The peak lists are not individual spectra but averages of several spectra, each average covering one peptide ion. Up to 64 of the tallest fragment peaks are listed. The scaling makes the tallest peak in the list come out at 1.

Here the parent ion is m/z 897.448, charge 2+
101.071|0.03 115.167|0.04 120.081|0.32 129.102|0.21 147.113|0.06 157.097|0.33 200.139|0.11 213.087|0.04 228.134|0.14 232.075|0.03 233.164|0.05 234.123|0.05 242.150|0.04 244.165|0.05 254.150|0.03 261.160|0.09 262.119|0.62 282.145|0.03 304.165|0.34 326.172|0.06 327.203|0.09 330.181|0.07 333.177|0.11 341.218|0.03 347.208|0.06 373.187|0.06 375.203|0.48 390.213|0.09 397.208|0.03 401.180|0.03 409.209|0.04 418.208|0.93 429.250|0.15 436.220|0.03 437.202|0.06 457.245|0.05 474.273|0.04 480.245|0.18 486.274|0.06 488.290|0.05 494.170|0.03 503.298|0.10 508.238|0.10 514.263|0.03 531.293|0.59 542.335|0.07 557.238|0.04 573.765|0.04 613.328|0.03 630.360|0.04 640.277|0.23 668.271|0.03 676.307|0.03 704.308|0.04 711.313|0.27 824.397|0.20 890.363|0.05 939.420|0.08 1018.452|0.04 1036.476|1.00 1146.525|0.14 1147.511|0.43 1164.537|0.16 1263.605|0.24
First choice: (+43.01)-LFNLVQPDIAC(+57.02)FGEK
ID confidence: near certain, 99%
Modified residues: carbamylation on the N-terminus and carbamidomethylation on C11; Molecular formula: C81H124N20O24S; Monoisotopic mass: 1792.8818 Da; Share of listed intensity explained: 86%; Residues whose order the peaks leave open: G13-E14
Marked peaks: immonium Q (101.071) | immonium F (120.081) | a1 (129.102) | y1 (147.113) | b1 (157.097) | int(NL-CO) (200.139) | int(PD) (213.087) | int(NL) (228.134) | int(AC(+57.02)) (232.075) | int(FN-CO) (234.123) | int(FN) (262.119) | b2 (304.165) | int(PDI) (326.172) | int(NLV) (327.203) | y3 (333.177) | int(LVQ) (341.218) | int(FNL) (375.203) | a3 (390.213) | int(PDIA) (397.208) | b3-NH3 (401.180) | b3 (418.208) | int(FNLV) (474.273) | y4 (480.245) | int(C(+57.02)FGE) (494.170) | a4 (503.298) | b4-NH3 (514.263) | b4 (531.293) | int(PDIAC(+57.02)) (557.238) | y10-H2O^2 (573.765) | b5-NH3 (613.328) | b5 (630.360) | y5 (640.277) | int(PDIAC(+57.02)F) (704.308) | y6 (711.313) | y7 (824.397) | y8 (939.420) | y9 (1036.476) | y10-H2O (1146.525) | y10-NH3 (1147.511) | y10 (1164.537) | y11 (1263.605)

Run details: This sample is of Escherichia coli origin. The experiment used HCD for fragmentation.